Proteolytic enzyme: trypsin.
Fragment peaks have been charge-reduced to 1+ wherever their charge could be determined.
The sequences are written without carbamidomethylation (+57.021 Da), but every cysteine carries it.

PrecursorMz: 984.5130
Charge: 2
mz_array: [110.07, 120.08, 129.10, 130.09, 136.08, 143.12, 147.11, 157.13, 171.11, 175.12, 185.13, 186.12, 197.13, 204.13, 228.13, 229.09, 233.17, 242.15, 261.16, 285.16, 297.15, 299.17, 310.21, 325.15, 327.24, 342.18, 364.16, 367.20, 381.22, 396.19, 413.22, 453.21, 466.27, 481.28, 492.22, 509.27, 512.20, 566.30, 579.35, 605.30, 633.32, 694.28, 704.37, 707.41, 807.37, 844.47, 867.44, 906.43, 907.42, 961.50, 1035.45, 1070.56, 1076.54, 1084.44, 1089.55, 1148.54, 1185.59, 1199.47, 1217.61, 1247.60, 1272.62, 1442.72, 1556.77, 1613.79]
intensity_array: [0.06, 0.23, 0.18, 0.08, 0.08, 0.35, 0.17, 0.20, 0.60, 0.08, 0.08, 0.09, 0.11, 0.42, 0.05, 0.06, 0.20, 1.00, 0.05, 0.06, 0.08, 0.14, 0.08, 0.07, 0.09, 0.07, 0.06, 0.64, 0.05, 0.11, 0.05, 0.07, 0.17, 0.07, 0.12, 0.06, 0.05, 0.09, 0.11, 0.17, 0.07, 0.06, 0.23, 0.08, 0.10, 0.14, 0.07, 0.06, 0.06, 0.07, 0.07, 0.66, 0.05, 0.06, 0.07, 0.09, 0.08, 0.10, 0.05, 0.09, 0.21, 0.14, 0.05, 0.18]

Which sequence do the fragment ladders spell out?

Precursor (2+) at m/z 984.5130: neutral mass 1967.011 Da.

y ions: C-terminus first, starting mass water plus a proton (19.018):
y1 147.11: +128.09 = K
y2 204.13: +57.02 = G
y3 367.20: +163.07 = Y
y4 466.27: +99.07 = V
y5 579.35: +113.08 = L/I
y6 707.41: +128.06 = Q
y7 844.47: +137.06 = H
y9 1070.56: +226.09 = a gap consistent with E + P
y10 1185.59: +115.03 = D
y11 1272.62: +87.03 = S
y13 1442.72: +170.10 = a gap consistent with A + V, or G + L/I
y14 1556.77: +114.05 = N
y15 1613.79: +57.02 = G
The whole peptide (MH+) lies 354.23 above the last y ion, matching a gap (residues unknown)

From a start of one proton (1.007), the b ions read from the N-terminal end:
b2 171.11: +170.10 = a gap consistent with A + V, or G + L/I
b3 242.15: +71.04 = A

Between the cleavages of b 242.15 and y 1613.79, by the precursor mass: 113.09 = L/I

Result: [170.10 Da]ALGN[170.10 Da]SD[226.09 Da]HQLVYGK, incomplete where a mass is shown. L = Leu or Ile.

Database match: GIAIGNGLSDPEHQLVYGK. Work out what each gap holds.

170.10: GI, 170.106 by calculation
170.10: GL, 170.106 by calculation
226.09: PE, 226.095 by calculation
The peptide's calculated mass is 1967.011 Da.

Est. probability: 99%
Assignments: 242.15: b3; 1070.56: y9; 367.20: y3; 171.11: b2; 204.13: y2; 143.12: a2; 704.37: PEHQLV internal; 1272.62: y11; 157.13: IA-CO internal; 1613.79: y15; 129.10: y1-H2O; 147.11: y1; 466.27: y4; 605.30: PEHQL internal; 844.47: y7; 1442.72: y13; 492.22: PEHQ internal; 579.35: y5; 566.30: b7-NH3; 186.12: y2-H2O; 185.13: IA internal; 130.09: y1-NH3; 136.08: immonium Y; 707.41: y6; 1185.59: y10; 342.18: IGNG internal; 229.09: GNG internal; 110.07: immonium H; 285.16: IGN internal; 509.27: b6-NH3; 364.16: PEH internal; 1556.77: y14